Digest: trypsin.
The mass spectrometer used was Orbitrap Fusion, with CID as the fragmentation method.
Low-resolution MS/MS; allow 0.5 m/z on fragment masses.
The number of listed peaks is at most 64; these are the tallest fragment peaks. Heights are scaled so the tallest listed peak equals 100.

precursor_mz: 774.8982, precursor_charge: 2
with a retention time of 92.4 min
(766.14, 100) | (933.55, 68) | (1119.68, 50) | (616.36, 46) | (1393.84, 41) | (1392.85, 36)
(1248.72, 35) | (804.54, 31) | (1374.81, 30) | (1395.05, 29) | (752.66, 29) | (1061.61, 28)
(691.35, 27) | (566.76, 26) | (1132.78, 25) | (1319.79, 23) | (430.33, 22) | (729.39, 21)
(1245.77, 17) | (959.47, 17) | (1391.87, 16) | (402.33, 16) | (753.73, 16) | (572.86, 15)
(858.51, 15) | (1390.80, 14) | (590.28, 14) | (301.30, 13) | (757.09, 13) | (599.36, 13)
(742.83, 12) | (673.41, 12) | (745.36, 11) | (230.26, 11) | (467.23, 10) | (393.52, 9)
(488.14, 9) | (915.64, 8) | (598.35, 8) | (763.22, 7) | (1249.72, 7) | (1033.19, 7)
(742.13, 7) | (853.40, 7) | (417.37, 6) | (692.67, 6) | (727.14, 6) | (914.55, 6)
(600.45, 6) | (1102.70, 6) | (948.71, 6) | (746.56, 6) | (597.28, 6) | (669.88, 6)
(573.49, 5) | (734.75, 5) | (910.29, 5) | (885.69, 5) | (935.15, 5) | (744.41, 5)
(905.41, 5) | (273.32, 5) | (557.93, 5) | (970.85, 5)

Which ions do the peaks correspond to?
{"417.37": "y3", "616.36": "y5", "745.36": "y6", "858.51": "y7", "959.47": "y8", "1119.68": "y9", "1248.72": "y10", "301.30": "b1", "430.33": "b2", "590.28": "b3", "691.35": "b4", "804.54": "b5", "933.55": "b6", "1061.61": "b7", "1132.78": "b8", "1245.77": "b9", "1374.81": "b10", "598.35": "y5-H2O", "599.36": "y5-NH3", "1102.70": "y9-NH3", "673.41": "b4-H2O", "915.64": "b6-H2O", "273.32": "a1", "402.33": "a2", "766.14": "precursor-H2O++", "600.45": "y5-NH3 13C", "1249.72": "y10 13C"}

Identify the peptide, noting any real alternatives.
[+229.1629]-AEC[+57.0215]TLEQALER [near certain]